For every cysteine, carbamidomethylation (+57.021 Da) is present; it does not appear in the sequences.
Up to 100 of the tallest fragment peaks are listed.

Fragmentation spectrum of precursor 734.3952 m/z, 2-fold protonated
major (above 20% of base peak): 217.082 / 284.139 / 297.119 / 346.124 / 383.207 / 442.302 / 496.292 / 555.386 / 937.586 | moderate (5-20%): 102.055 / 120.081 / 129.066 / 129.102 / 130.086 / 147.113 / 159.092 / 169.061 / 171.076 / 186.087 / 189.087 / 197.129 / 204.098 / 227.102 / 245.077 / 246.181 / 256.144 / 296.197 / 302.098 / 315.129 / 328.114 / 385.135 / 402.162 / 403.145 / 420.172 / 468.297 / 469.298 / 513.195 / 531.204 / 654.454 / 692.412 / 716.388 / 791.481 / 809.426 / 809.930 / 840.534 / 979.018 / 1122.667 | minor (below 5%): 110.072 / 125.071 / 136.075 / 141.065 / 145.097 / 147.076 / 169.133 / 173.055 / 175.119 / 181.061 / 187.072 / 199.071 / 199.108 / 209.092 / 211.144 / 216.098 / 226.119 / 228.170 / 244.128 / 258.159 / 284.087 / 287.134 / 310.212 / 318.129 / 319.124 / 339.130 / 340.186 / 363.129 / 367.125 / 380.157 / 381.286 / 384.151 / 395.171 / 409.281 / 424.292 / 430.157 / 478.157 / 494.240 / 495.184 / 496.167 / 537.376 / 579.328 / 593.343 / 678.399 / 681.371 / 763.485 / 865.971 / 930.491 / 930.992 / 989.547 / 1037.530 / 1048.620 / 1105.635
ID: TDEGQPWVLPVVK, high, 99%
Mass error: -0.7 ppm; Bond coverage: 10 of 12; Species: Dicentrarchus labrax; Measured neutral mass: 1466.776 Da; Stretches of unproven order: T1-D2, P10-V11
Annotated peaks: 147.113 [y1 +K], 246.181 [y2 +V], 442.302 [y4 +PV], 555.386 [y5 +L], 654.454 [y6 +V], 840.534 [y7 +W], 937.586 [y8 +P], 469.298 [y8^2], 1122.667 [y10 +GQ], 217.082 [b2 +TD], 346.124 [b3 +E], 403.145 [b4 +G], 531.204 [b5 +Q], 129.102 [y1-H2O], 130.086 [y1-NH3], 228.170 [y2-H2O], 424.292 [y4-H2O], 1048.620 [y9-NH3], 1105.635 [y10-NH3], 199.071 [b2-H2O], 328.114 [b3-H2O], 385.135 [b4-H2O], 513.195 [b5-H2O], 189.087 [a2], 318.129 [a3], 169.061 [int(EG-H2O)], 169.133 [int(PV-CO)], 186.087 [int(GQ)], 187.072 [int(EG)], 197.129 [int(PV)], 211.144 [int(LP)], 226.119 [int(QP)], 245.077 [int(DE)], 256.144 [int(PW-CO)], 284.087 [int(DEG-H2O)], 284.139 [int(PW)], 296.197 [int(PVV)], 297.119 [int(EGQ-H2O)], 302.098 [int(DEG)], 310.212 [int(VLP)], 315.129 [int(EGQ)], 383.207 [int(PWV)], 409.281 [int(VLPV)], 430.157 [int(DEGQ)], 496.292 [int(PWVL)], 593.343 [int(PWVLP)], 692.412 [int(PWVLPV)], 102.055 [E immonium], 159.092 [W immonium]

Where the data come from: The analysed material came from Dicentrarchus labrax. The sample: material: liver; time: 85 days of feeding. Protease used: trypsin. Recorded on Q Exactive.